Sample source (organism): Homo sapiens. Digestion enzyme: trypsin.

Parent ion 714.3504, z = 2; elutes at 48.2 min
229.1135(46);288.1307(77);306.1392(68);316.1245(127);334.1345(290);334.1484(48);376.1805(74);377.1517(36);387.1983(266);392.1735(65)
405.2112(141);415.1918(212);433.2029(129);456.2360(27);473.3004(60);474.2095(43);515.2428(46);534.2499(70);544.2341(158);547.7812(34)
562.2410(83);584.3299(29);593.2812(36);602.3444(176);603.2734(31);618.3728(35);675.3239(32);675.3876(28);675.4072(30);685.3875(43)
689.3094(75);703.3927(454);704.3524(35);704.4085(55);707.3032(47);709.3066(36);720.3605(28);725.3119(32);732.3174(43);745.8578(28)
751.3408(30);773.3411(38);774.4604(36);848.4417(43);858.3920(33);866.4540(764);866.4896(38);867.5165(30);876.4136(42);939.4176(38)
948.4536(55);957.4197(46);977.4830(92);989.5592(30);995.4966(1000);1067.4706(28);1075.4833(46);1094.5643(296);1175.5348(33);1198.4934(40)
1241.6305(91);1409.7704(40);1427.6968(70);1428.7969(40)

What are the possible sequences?
1) EGFVEYTEQVVK | firm

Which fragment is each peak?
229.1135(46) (?);288.1307(77) (?);306.1392(68) (a3);316.1245(127) (b3-H2O);334.1345(290) (b3);334.1484(48) (?);376.1805(74) (internal FVE);377.1517(36) (?);387.1983(266) (?);392.1735(65) (?)
405.2112(141) (a4);415.1918(212) (b4-H2O);433.2029(129) (b4);456.2360(27) (?);473.3004(60) (y4);474.2095(43) (?);515.2428(46) (?);534.2499(70) (a5);544.2341(158) (b5-H2O);547.7812(34) (y9++)
562.2410(83) (b5);584.3299(29) (y5-H2O);593.2812(36) (?);602.3444(176) (y5);603.2734(31) (?);618.3728(35) (?);675.3239(32) (?);675.3876(28) (?);675.4072(30) (?);685.3875(43) (y6-H2O)
689.3094(75) (?);703.3927(454) (y6);704.3524(35) (?);704.4085(55) (?);707.3032(47) (b6-H2O);709.3066(36) (?);720.3605(28) (?);725.3119(32) (b6);732.3174(43) (?);745.8578(28) (?)
751.3408(30) (?);773.3411(38) (?);774.4604(36) (?);848.4417(43) (y7-H2O);858.3920(33) (?);866.4540(764) (y7);866.4896(38) (?);867.5165(30) (?);876.4136(42) (?);939.4176(38) (?)
948.4536(55) (?);957.4197(46) (?);977.4830(92) (y8-H2O);989.5592(30) (?);995.4966(1000) (y8);1067.4706(28) (?);1075.4833(46) (?);1094.5643(296) (y9);1175.5348(33) (?);1198.4934(40) (?)
1241.6305(91) (y10);1409.7704(40) (?);1427.6968(70) (parent);1428.7969(40) (?)

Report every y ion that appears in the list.
y4, y5, y6, y7, y8, y9 and y10.

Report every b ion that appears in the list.
b3, b4, b5 and b6.

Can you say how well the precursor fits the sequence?
m/z (calc) = 714.3563; error = -8.2 ppm.